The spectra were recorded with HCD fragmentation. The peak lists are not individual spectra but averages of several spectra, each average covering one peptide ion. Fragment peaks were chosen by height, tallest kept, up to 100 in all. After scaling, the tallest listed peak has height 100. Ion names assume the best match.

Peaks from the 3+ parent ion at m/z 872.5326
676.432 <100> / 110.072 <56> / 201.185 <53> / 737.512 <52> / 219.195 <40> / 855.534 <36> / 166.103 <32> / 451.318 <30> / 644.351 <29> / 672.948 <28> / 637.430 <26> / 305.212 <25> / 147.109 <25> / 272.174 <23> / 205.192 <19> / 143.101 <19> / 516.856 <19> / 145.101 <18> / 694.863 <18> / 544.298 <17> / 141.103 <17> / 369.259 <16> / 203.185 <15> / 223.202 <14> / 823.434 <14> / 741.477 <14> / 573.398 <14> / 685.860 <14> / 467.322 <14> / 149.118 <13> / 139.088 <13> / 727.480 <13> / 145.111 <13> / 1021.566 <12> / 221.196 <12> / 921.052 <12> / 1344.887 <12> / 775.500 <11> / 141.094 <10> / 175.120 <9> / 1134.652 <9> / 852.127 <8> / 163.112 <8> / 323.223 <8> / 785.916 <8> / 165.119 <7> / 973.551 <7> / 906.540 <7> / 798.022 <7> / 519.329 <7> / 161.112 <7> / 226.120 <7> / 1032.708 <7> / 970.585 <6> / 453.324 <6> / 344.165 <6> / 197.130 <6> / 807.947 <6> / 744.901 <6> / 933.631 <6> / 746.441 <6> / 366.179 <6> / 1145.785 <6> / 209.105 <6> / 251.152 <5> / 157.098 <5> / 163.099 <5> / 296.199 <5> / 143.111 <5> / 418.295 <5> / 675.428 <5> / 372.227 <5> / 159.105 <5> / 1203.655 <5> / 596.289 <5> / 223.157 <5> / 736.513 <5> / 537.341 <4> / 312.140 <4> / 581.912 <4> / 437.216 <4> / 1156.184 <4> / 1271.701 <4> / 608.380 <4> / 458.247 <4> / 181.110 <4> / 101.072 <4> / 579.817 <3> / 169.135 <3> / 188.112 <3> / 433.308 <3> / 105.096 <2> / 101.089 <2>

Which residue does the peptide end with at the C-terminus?
That is lysine (K).

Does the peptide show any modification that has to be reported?
Yes, report an iTRAQ 8-plex tag on the N-terminus, an iTRAQ 8-plex tag on K1 and an iTRAQ 8-plex tag on K15.

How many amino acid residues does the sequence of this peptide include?
It has 15 residues.

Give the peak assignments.
y1 +K[iTRAQ8plex] (451.318), y3 +PQ (676.432), y4 +V (775.500), y5 +M (906.540), y6 +D (1021.566), y7 +L (1134.652), y8 +H (1271.701), b1 +[iTRAQ8plex]-K[iTRAQ8plex] (737.512), b1 2+ (369.259), b3 +PV (933.631), b3 2+ (467.322), b4 +V (1032.708), b4 2+ (516.856), b5 +L (1145.785), b5 2+ (573.398), b6 2+ +Q (637.430), b7 +A (1344.887), b7 2+ (672.948), b8 2+ +H (741.477), b9 2+ +L (798.022), b10 2+ +D (855.534), b11 2+ +M (921.052), b12 2+ +V (970.585), y1-H2O (433.308), internal PV-CO (169.135), internal AH-CO (181.110), internal PV (197.130), internal AH (209.105), internal HL-CO (223.157), internal PQ (226.120), internal HL (251.152), internal PVV (296.199), internal HLD (366.179), internal AHLD (437.216), internal PVVLQ (537.341), internal PVVLQA (608.380), Imm-Q (101.072), Imm-H (110.072), whole tag (305.212)

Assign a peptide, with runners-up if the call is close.
[iTRAQ8plex]-K[iTRAQ8plex]PVVLQAHLDMVPQK[iTRAQ8plex], 0.99

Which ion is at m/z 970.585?
The annotation at m/z 970.585 is b12 2+, which stands for the first 12 residues (KPVVLQAHLDMV), charge 2+.